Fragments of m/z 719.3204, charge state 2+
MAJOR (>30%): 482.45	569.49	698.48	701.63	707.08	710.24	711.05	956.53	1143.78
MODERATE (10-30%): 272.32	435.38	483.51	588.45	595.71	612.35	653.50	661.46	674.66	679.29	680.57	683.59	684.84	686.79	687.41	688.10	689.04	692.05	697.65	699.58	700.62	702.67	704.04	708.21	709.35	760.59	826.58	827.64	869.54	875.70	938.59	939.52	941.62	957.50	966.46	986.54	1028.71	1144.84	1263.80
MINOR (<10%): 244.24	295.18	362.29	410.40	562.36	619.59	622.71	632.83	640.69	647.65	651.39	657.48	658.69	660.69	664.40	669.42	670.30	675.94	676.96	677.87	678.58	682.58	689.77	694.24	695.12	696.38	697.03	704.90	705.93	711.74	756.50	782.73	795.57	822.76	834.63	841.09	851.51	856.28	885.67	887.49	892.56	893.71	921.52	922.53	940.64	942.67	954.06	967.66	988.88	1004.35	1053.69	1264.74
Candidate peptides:
#1 FM[+15.9949]DSDQESPPIR [0.99]
Modified residues: oxidation on M2 | Formula: C60H92N16O23S | Theoretical neutral mass: 1436.6242 Da | Precursor error: +1.4 ppm | Matched intensity: 37% | Backbone bonds with an ion: 7 of 11 | From protein: Protein-serine/threonine kinase (SELMODRAFT_108744, D8RGP6) | Protein's organism: Selaginella moellendorffii | Neutral mass: 1436.626 Da | Order not fixed by the main ion series: F1-M2, P9-R12
Assigned peaks: 482.45 [y4], 569.49 [y5 +S], 698.48 [y6 +E], 826.58 [y7 +Q], 941.62 [y8 +D], 1028.71 [y9 +S], 1143.78 [y10 +D], 295.18 [b2 +FM[+15.9949]], 410.40 [b3 +D], 612.35 [b5 +SD], 869.54 [b7 +QE], 956.53 [b8 +S], 851.51 [b7-H2O], 710.24 [prec-H2O^2], 483.51 [y4 isotope], 699.58 [y6 isotope], 827.64 [y7 isotope], 942.67 [y8 isotope], 957.50 [b8 isotope], 1144.84 [y10 isotope]

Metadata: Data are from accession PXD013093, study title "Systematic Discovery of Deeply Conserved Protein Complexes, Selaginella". Material from Selaginella moellendorffii was analysed. Recorded for this sample: run type: fraction series; material: green tissue; extract: native protein extract, size exclusion chromatography; fraction: SEC fraction 23. Digestion was done with trypsin. Tandem mass spectra were obtained on Orbitrap Fusion Lumos. Expect fragment mass errors of up to 0.5 m/z.